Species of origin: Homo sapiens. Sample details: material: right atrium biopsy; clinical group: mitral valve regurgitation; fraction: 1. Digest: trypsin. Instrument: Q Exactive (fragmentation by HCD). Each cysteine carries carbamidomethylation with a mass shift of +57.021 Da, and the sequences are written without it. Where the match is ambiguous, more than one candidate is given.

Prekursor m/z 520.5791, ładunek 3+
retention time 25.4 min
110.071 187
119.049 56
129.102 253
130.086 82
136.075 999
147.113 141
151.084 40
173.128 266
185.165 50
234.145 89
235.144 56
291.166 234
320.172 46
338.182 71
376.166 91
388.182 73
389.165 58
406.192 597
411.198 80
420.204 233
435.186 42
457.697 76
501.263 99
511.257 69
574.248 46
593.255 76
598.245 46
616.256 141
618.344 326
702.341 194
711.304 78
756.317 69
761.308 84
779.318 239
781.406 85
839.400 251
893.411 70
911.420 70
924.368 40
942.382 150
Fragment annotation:
ion	m/z
y1+ +K	147.113
y2+ +S	234.145
y3+ +G	291.166
y4+ +N(+0.98)	406.192
y6+ +VL	618.344
y7+ +Y	781.406
b6+	616.256
b7+ +Y	779.318
b8+ +Y	942.382
y1-H2O+	129.102
y1-NH3+	130.086
y4-H2O+	388.182
y4-NH3+	389.165
y5-H2O+	501.263
b6-H2O+	598.245
b7-H2O+	761.308
b8-H2O+	924.368
immonium Y	136.075
Best hit: ADKEGDYYVLN(+0.98)GSK
Chance of being right: 0.99
Calculated monoisotopic mass: 1558.7151 Da | Share of listed intensity explained: 63% | Bonds covered: 7 of 13 | Measured neutral mass: 1558.715 Da